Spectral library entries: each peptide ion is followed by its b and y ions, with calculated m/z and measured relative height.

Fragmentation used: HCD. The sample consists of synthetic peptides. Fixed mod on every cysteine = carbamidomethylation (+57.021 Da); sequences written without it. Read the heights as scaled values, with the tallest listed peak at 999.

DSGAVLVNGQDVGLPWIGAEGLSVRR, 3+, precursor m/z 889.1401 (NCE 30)
175.1190 55 y1
203.0663 23 b2
260.0877 208 b3
331.1248 726 b4
344.2166 9 y6^2
430.1932 419 b5
472.7672 73 y9^2
529.3093 11 y10^2
543.2773 304 b6
622.3489 12 y11^2
642.3457 72 b7
670.8753 213 y12^2
687.4260 45 y6
727.4174 44 y13^2
755.9281 200 y14^2
805.4623 377 y15^2
813.4101 17 b9
862.9758 147 y16^2
927.0051 67 y17^2
944.5272 11 y9
955.5157 380 y18^2
1012.5372 999 y19^2
1062.0714 652 y20^2
1118.6135 535 y21^2
1168.1477 128 y22^2
1203.6663 19 y23^2
1232.1770 18 y24^2
1340.7433 26 y12

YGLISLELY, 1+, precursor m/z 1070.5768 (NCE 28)
182.0812 77 y1
221.0921 131 b2
295.1652 209 y2
334.1761 999 b3
424.2078 67 y3
447.2602 416 b4
534.2922 559 b5
537.2919 53 y4
647.3763 294 b6
737.4080 37 y6
776.4189 881 b7
850.4921 9 y7
889.5029 274 b8
907.5135 6 y8

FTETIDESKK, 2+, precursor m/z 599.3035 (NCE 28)
147.1128 345 y1
249.1234 617 b2
362.2398 120 y3
378.1660 122 b3
475.2455 359 y8^2
479.2137 152 b4
491.2824 118 y4
525.7693 592 y9^2
606.3093 355 y5
707.3246 75 b6
719.3934 297 y6
820.4411 649 y7
949.4836 999 y8
1050.5314 212 y9

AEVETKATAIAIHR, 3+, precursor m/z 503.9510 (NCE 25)
156.5926 10 y2^2
175.1190 48 y1
201.0870 397 b2
213.1346 26 y3^2
248.6532 88 y4^2
300.1554 68 b3
305.1952 105 y5^2
312.1779 85 y2
340.7137 31 y6^2
391.2376 14 y7^2
415.7163 18 b8^2
425.2619 180 y3
426.7561 9 y8^2
429.1980 29 b4
451.2349 32 b9^2
490.8036 53 y9^2
496.2990 439 y4
507.7769 39 b10^2
530.2457 27 b5
541.3275 193 y10^2
543.2955 22 b11^2
605.8488 300 y11^2
609.3831 113 y5
655.3830 999 y12^2
658.3406 10 b6
668.3670 8 b13^2
680.4202 49 y6
719.9042 78 y13^2
729.3777 26 b7
781.4679 45 y7
830.4254 31 b8
852.5050 59 y8
901.4625 172 b9
1014.5466 39 b10
1081.6477 9 y10
1085.5837 34 b11

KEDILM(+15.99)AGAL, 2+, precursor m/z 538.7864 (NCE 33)
132.1019 709 y1
203.1390 320 y2
258.1448 44 b2
260.1605 45 y3
300.1736 62 b5^2
331.1976 51 y4
373.1718 104 b3
373.6913 999 b6^2
409.2098 175 b7^2
437.7206 110 b8^2
473.2391 11 b9^2
478.2330 48 y5
486.2558 187 b4
591.3171 17 y6
599.3399 546 b5
746.3753 425 b6
817.4124 74 b7
874.4339 425 b8
945.4710 297 b9

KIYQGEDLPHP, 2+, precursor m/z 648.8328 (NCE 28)
116.0706 644 y1
242.1863 160 b2
253.1295 194 y2
350.1823 216 y3
463.2664 190 y4
591.3011 999 b10^2
764.3574 153 y7
834.3992 302 b7
947.4833 401 b8
1044.5360 109 b9
1055.4792 442 y9
1168.5634 129 y10

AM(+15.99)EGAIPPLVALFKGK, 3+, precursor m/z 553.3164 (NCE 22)
147.1128 131 y1
219.0798 373 b2
348.1224 193 b3
381.7473 66 y7^2
476.1810 136 b5
535.3420 949 y10^2
589.2650 211 b6
591.8841 85 y11^2
592.3817 284 y5
627.4026 101 y12^2
655.9134 513 y13^2
663.4188 180 y6
720.4347 999 y14^2
972.6241 113 y9
1069.6769 218 y10